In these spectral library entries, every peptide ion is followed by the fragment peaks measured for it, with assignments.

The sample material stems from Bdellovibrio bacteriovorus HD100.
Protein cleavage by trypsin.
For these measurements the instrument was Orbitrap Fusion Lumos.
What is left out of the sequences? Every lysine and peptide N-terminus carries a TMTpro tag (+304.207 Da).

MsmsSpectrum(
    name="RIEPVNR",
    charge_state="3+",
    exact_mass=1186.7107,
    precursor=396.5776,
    mzs=np.array([175.119, 202.064, 212.049, 221.641, 226.812, 226.827, 230.059, 272.135, 283.153, 289.162, 305.216, 338.228, 352.225, 388.229, 389.247, 400.752, 406.208, 436.289, 442.277, 444.291, 450.321, 451.320, 468.257, 485.282, 505.281, 508.290, 513.793, 516.307, 516.804, 557.376, 564.403, 614.327, 630.370, 631.371, 727.408, 738.426, 745.329, 838.929, 1141.994, 1156.048]),
    intensities=np.array([35, 19, 12, 7, 13, 40, 13, 17, 7, 6, 9, 15, 33, 8, 8, 8, 6, 22, 7, 24, 7, 30, 11, 66, 26, 16, 100, 28, 54, 17, 20, 18, 12, 27, 27, 8, 10, 5, 6, 7]),
    ann=["y1", "", "", "", "", "", "", "y2-NH3", "", "y2", "whole tag", "", "b3 2+", "y3", "", "b4 2+", "", "", "", "", "", "", "y4-NH3", "y4", "", "", "", "", "", "b2-NH3", "", "y5", "", "", "y6", "", "", "", "", ""]
)
P(correct): 0.99

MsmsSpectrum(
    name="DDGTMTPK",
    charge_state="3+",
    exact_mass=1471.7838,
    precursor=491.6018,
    mzs=np.array([226.816, 226.832, 230.170, 233.180, 274.690, 305.214, 323.225, 324.171, 365.688, 388.287, 420.242, 436.255, 451.320, 519.352, 535.267, 547.370, 548.373, 584.388, 592.289, 605.396, 649.310, 656.418, 658.922, 659.419, 665.343, 675.326, 693.337, 707.424, 708.419, 796.382, 824.380, 825.543, 1149.710, 1150.681, 1151.699, 1152.678, 1153.704, 1159.720, 1160.711, 1162.715]),
    intensities=np.array([26, 13, 14, 13, 53, 23, 12, 8, 6, 15, 9, 7, 77, 7, 16, 6, 100, 5, 23, 25, 15, 57, 25, 26, 21, 38, 85, 10, 6, 9, 19, 21, 15, 30, 24, 21, 13, 11, 15, 11]),
    ann=["", "", "", "", "y2 2+", "whole tag", "", "", "", "", "b1", "", "y1", "", "b2", "", "y2", "", "b3", "", "", "", "", "", "a4", "b4-H2O", "b4", "", "", "a5", "b5", "", "", "", "", "", "", "", "", ""]
)
P(correct): 0.99

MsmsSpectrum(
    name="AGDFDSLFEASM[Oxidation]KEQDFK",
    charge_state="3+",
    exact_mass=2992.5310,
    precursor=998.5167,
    mzs=np.array([216.021, 226.813, 226.829, 230.169, 274.479, 305.214, 354.894, 376.251, 451.319, 476.992, 482.593, 548.297, 573.166, 598.385, 605.723, 695.369, 701.546, 713.413, 745.302, 787.447, 810.389, 841.472, 897.425, 970.518, 971.512, 977.178, 992.526, 992.837, 1010.503, 1093.061, 1286.611, 1287.618, 1378.704, 1385.201, 1388.711, 1417.706, 1419.201, 2342.760, 2931.317, 2980.882]),
    intensities=np.array([11, 92, 100, 24, 11, 17, 10, 27, 19, 14, 11, 45, 10, 56, 10, 18, 11, 18, 13, 13, 48, 19, 30, 18, 27, 93, 13, 18, 19, 12, 22, 26, 18, 36, 59, 23, 24, 15, 12, 33]),
    ann=["", "", "", "", "", "whole tag", "", "b1", "y1", "", "", "b3", "", "y2", "", "b4", "", "y3", "", "", "b5", "y4", "b6", "y5", "", "precursor-CH4SO 3+", "y11 2+", "precursor-NH3 3+", "b7", "", "b9", "b9 13C", "", "", "", "", "", "", "", ""]
)
P(correct): 0.99

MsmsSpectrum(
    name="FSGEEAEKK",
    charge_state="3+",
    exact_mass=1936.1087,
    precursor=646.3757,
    mzs=np.array([226.812, 226.828, 230.170, 232.176, 305.213, 388.288, 424.288, 442.313, 451.319, 452.283, 542.354, 606.873, 614.365, 615.378, 699.907, 725.380, 743.421, 743.914, 752.911, 854.494, 888.495, 889.493, 890.498, 891.500, 904.498, 905.998, 925.460, 1054.498, 1130.580, 1136.595, 1329.703, 1550.826, 1551.831, 1614.845, 1618.842, 1620.862, 1622.869, 1624.873, 1626.872, 1628.874]),
    intensities=np.array([6, 16, 29, 5, 15, 6, 6, 9, 18, 16, 8, 6, 7, 7, 6, 11, 16, 11, 5, 13, 52, 74, 82, 100, 6, 5, 6, 12, 7, 7, 6, 5, 6, 21, 23, 21, 23, 25, 29, 18]),
    ann=["", "", "", "", "whole tag", "", "a1", "y2 2+", "y1", "b1", "y4 2+", "y5 2+", "", "", "y7 2+", "b4", "y8 2+", "b8 2+", "", "", "", "", "", "", "", "", "b6", "b7", "", "", "", "", "", "", "", "", "", "", "", ""]
)
P(correct): 0.99

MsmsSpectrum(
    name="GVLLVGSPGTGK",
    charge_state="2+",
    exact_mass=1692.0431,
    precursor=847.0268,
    mzs=np.array([226.816, 226.832, 230.170, 232.176, 233.178, 305.214, 362.236, 433.309, 451.319, 461.304, 508.341, 546.394, 574.388, 602.324, 609.393, 659.476, 666.411, 687.472, 745.454, 758.544, 763.462, 786.540, 838.022, 843.562, 850.494, 889.510, 902.598, 907.515, 912.586, 930.593, 1006.584, 1119.666, 1232.755, 1460.874, 1463.889, 1513.910, 1531.912, 1536.925, 1537.932, 1654.868]),
    intensities=np.array([12, 5, 9, 3, 6, 9, 17, 13, 11, 41, 18, 5, 62, 5, 7, 9, 8, 78, 4, 7, 100, 56, 11, 19, 20, 4, 10, 68, 7, 35, 31, 21, 13, 3, 3, 4, 42, 18, 22, 4]),
    ann=["", "", "", "", "", "whole tag", "b1", "a2", "y1", "b2", "y2", "a3", "b3", "", "y3", "a4", "y4", "b4", "y5-H2O", "a5", "y5", "b5", "precursor-H2O 2+", "b6", "y6", "y7-H2O", "a7", "y7", "b7-H2O", "b7", "y8", "y9", "y10", "", "", "", "", "", "", ""]
)
P(correct): 0.99